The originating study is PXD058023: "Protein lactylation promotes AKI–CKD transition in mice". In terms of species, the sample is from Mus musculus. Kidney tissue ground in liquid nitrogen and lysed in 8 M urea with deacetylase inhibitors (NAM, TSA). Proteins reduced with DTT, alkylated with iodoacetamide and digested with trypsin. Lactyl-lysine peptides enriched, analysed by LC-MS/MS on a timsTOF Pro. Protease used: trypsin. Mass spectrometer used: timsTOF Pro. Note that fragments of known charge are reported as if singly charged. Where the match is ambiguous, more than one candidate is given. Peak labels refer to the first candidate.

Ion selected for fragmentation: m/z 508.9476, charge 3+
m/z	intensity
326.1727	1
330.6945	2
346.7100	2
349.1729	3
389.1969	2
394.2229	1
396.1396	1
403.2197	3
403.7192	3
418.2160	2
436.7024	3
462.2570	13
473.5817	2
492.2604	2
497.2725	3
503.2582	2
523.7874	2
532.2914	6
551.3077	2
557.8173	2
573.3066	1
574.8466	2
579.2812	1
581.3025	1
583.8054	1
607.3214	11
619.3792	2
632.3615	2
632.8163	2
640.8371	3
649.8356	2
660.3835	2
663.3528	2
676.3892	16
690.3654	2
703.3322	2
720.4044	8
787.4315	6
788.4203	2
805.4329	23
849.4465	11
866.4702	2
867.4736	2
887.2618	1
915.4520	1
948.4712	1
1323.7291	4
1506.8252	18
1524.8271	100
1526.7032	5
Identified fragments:
ion	m/z
y3 +SDK	349.1729
y4 +L	462.2570
y5 +K[+86.0368]	676.3892
y6 +E	805.4329
y6++	403.2197
y8++ +QI	523.7874
y9++ +D	581.3025
y10++ +H	649.8356
b5	607.3214
b6 +I	720.4044
b7 +E	849.4465
b8++ +K[+86.0368]	532.2914
p	1524.8271
Top candidate: LLHDQIEK[+86.0368]LSDK
How sure: 0.90
Next best: -
Modified residues: hydroxyisobutyrylation on K8 | Elemental formula: C67H113N17O23 | Precursor error: +0.9 ppm | Protein: Nucleoprotein TPR (Tpr, F6ZDS4) | Position in protein: 1232-1243 | Observed mass: 1523.821 Da